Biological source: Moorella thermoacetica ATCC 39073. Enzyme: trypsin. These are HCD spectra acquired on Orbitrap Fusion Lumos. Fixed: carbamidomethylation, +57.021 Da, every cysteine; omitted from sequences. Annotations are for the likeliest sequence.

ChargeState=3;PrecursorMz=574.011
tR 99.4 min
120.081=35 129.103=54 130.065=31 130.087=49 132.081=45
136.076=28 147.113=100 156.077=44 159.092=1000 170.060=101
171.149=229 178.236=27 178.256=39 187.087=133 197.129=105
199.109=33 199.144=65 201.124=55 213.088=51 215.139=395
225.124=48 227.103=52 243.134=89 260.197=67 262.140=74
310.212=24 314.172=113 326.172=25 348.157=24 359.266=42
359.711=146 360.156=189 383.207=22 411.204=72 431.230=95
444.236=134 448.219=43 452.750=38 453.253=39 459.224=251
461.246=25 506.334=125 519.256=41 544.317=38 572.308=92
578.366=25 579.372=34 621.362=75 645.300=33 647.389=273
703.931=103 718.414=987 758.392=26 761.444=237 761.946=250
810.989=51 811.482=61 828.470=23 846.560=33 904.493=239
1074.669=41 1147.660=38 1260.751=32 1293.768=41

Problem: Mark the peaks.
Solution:
147.113  y1
262.140  y2
448.219  y3
519.256  y4
828.470  y7
1293.768  y11
647.389  y11++
703.931  y12++
761.444  y13++
199.144  b2
314.172  b3
129.103  y1-H2O
130.087  y1-NH3
171.149  a2
310.212  internal LPV
326.172  internal DLP
159.092  imm(W)
761.946  y13++ isotope

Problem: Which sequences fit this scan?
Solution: VVDLPVLRPLVAWDK, 0.99
Likely also present: ELWPDFVIK/2 at m/z 573.81, with b2 243.134, y2 260.197, y3 359.266, y4 506.334, y5 621.362, y6 718.414, y7 904.493